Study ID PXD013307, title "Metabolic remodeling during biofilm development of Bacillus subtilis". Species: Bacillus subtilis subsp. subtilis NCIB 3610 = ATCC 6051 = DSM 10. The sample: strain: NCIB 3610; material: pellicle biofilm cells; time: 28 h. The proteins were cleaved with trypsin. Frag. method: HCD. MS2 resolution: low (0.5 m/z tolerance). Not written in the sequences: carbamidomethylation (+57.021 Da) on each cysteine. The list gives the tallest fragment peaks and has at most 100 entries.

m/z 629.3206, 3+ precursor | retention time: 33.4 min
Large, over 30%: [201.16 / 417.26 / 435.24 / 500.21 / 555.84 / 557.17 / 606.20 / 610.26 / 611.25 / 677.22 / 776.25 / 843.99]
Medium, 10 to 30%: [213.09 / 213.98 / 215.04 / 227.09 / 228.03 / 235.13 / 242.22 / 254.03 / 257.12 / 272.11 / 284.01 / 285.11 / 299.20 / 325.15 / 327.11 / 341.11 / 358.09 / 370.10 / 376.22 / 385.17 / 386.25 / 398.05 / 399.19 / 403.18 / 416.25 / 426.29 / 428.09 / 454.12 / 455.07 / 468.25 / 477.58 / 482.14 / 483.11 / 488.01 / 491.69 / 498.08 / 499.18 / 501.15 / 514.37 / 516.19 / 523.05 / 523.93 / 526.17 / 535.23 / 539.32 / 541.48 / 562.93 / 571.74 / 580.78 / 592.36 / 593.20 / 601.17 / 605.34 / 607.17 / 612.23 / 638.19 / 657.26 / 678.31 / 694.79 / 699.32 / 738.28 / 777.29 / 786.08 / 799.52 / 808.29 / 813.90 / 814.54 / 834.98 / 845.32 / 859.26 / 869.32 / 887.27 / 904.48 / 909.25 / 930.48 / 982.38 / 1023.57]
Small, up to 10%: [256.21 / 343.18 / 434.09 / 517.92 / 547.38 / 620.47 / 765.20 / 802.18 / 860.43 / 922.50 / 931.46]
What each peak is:
ion	m/z
b2	242.22
y3	434.09
b7(2+)	435.24
b8(2+)	491.69
y13(3+) or y9-H2O(2+)	500.21
b4	526.17
y4	535.23
b9(2+)	555.84
b10(2+)	605.34
y5	606.20
y5 iso1	607.17
b5	657.26
y6	677.22
y6 iso1	678.31
y7	776.25
y7 iso1	777.29
b7	869.32
y8	904.48
b8	982.38
Putative IDs:
* KIM[+15.9949]HMPDLQVAATCVR (likely, 70%)
* KIMHM[+15.9949]PDLQVAATCVR (unlikely, 30%)
Localization is not certain.